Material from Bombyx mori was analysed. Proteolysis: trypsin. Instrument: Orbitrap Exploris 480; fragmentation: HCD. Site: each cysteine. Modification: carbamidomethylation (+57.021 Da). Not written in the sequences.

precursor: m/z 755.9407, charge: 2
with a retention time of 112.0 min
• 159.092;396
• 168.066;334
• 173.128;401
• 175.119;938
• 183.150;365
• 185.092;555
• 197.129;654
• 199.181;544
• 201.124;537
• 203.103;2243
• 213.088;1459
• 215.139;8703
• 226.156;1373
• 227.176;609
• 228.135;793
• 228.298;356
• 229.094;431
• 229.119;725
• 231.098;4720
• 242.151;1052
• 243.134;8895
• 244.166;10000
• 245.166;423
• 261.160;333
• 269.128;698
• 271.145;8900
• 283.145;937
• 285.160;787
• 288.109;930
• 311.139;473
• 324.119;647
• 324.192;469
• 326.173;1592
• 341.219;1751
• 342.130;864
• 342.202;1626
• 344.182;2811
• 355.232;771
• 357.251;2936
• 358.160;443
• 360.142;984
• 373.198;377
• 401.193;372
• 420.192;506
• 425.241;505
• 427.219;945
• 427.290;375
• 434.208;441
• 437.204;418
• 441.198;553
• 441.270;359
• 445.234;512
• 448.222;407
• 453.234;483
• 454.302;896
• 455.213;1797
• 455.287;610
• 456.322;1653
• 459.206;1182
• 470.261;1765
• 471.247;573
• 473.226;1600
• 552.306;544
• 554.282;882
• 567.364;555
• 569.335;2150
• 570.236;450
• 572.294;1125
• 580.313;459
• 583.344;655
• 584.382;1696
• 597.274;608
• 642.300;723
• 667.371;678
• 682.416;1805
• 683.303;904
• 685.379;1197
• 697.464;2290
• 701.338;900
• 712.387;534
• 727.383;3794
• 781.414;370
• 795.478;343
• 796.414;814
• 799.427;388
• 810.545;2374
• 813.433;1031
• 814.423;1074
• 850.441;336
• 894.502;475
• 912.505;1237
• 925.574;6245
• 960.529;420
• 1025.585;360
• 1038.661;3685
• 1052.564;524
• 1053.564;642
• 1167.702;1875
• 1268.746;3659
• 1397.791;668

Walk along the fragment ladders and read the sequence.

For precursor m/z 755.9407 and charge 2+: neutral mass 1509.867 Da.

The y series goes from the C-terminus, and its starting value is water plus a proton (19.018):
y2 244.166: +225.148 = a gap that fits K + P (order open)
y3 357.251: +113.085 = L/I
y4 456.322: +99.071 = V
y5 584.382: +128.060 = Q
y6 697.464: +113.082 = L/I
y7 810.545: +113.081 = L/I
y8 925.574: +115.029 = D
y9 1038.661: +113.087 = L/I
y10 1167.702: +129.041 = E
y11 1268.746: +101.044 = T
y12 1397.791: +129.045 = E
Between the last y ion and the whole peptide (MH+): 113.08 = L/I

From a start of one proton (1.007), the b ions read from the N-terminal end:
b2 243.134: +242.127 = a gap that fits E + L/I, or K + N (order open)
b3 344.182: +101.048 = T
b4 473.226: +129.044 = E
b6 701.338: +228.112 = a gap that fits D + L/I, or E + V, or M + P (order open)
b7 814.423: +113.085 = L/I

These steps get as far as LETELDLLQVL[225.148 Da], leaving the gaps open. Leu and Ile weigh the same, so both are written L.

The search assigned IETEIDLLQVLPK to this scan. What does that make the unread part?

PK accounts for the 225.148 gap (calc. 225.148).
Its calculated mass is 1509.865 Da, and the precursor gives 1509.867.

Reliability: confident, 99%
Fragment assignments:
| m/z | ion |
|---|---|
| 199.181 | internal-LL-CO |
| 201.124 | internal-ID-CO |
| 203.103 | internal-ET-CO |
| 213.088 | internal-ET-H2O |
| 215.139 | a2 |
| 226.156 | y2-H2O |
| 227.176 | internal-LL |
| 228.135 | internal-QV |
| 229.119 | internal-ID |
| 231.098 | internal-ET |
| 242.151 | internal-LQ |
| 243.134 | b2 |
| 244.166 | y2 |
| 326.173 | b3-H2O |
| 341.219 | internal-LQV |
| 342.130 | internal-ETE-H2O |
| 342.202 | internal-IDL |
| 344.182 | b3 |
| 355.232 | internal-LLQ |
| 357.251 | y3 |
| 358.160 | internal-EID |
| 360.142 | internal-ETE |
| 445.234 | a4 |
| 454.302 | internal-LLQV |
| 455.213 | b4-H2O |
| 455.287 | internal-IDLL |
| 456.322 | y4 |
| 459.206 | internal-TEID |
| 470.261 | internal-DLLQ |
| 471.247 | internal-EIDL |
| 473.226 | b4 |
| 584.382 | y5 |
| 697.464 | y6 |
| 701.338 | b6 |
| 796.414 | b7-H2O |
| 810.545 | y7 |
| 814.423 | b7 |
| 925.574 | y8 |
| 1038.661 | y9 |
| 1167.702 | y10 |
| 1268.746 | y11 |
| 1397.791 | y12 |